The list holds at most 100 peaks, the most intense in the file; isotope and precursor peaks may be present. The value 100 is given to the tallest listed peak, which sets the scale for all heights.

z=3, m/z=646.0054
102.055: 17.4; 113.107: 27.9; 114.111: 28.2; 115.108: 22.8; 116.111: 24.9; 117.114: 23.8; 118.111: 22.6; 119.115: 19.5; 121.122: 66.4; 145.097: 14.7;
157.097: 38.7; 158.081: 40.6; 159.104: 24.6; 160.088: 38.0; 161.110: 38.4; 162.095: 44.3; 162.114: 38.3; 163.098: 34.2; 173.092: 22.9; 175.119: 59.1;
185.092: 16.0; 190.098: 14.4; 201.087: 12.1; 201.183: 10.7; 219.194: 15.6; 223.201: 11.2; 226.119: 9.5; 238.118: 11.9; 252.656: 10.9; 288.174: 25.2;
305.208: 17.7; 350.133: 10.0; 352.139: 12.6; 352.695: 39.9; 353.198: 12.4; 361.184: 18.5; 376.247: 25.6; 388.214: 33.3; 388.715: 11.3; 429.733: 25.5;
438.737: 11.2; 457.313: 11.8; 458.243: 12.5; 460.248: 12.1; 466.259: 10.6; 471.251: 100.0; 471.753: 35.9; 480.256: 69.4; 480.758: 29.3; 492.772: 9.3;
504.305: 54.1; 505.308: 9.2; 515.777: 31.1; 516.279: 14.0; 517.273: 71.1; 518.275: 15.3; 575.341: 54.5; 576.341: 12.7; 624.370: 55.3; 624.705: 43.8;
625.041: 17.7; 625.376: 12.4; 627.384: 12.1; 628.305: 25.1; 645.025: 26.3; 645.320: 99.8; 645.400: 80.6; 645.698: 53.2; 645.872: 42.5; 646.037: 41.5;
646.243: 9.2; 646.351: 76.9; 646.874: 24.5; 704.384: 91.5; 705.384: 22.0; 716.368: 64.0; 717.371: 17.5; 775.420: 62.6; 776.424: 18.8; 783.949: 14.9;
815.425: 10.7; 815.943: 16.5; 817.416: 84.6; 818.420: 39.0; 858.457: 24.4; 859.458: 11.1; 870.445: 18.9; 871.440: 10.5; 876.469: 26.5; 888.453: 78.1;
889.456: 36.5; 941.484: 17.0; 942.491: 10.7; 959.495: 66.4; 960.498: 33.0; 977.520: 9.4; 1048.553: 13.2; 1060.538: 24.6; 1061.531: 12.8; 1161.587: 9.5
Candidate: (+304.21)-AQAEATTAATAQGVADR
Est. probability: 99%
Runners-up: none in contention
Formula: C72[13C]7H134N25[15N]O30 | Precursor mass error: -1.1 ppm | Backbone bonds with an ion: 14 of 16 | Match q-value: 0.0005 | Species: Phaeodactylum tricornutum | Order not shown by the fragments: A11-Q12, A15-D16
Assignments:
| m/z | ion |
|---|---|
| 175.119 | y_1 |
| 361.184 | y_3 |
| 460.248 | y_4 |
| 517.273 | y_5 |
| 716.368 | y_7 |
| 817.416 | y_8 |
| 888.453 | y_9 |
| 959.495 | y_10 |
| 480.256 | y_10^2 |
| 1060.538 | y_11 |
| 1161.587 | y_12 |
| 376.247 | b_1 |
| 504.305 | b_2 |
| 575.341 | b_3 |
| 704.384 | b_4 |
| 775.420 | b_5 |
| 876.469 | b_6 |
| 977.520 | b_7 |
| 1048.553 | b_8 |
| 628.305 | y_6-NH3 |
| 870.445 | y_9-H2O |
| 941.484 | y_10-H2O |
| 471.251 | y_10-H2O^2 |
| 858.457 | b_6-H2O |
| 145.097 | internal AT-CO |
| 157.097 | internal GV |
| 173.092 | internal AT |
| 201.087 | internal AE |
| 102.055 | immonium E |
| 113.107 | tag reporter |
| 114.111 | tag reporter |
| 115.108 | tag reporter |
| 116.111 | tag reporter |
| 117.114 | tag reporter |
| 118.111 | tag reporter |
| 119.115 | tag reporter |
| 121.122 | tag reporter |
| 471.753 | y_10-H2O^2 isotope |
| 480.758 | y_10^2 isotope |
| 505.308 | b_2 isotope |
| 518.275 | y_5 isotope |
| 576.341 | b_3 isotope |
| 705.384 | b_4 isotope |
| 717.371 | y_7 isotope |
| 776.424 | b_5 isotope |
| 818.420 | y_8 isotope |
| 859.458 | b_6-H2O isotope |
| 889.456 | y_9 isotope |
| 942.491 | y_10-H2O isotope |
| 960.498 | y_10 isotope |

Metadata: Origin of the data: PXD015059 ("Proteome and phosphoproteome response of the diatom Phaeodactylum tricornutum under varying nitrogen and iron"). Organism of origin: Phaeodactylum tricornutum. Experimental condition: material: cells. Digestion protease: trypsin. Source instrument: LTQ Orbitrap Velos.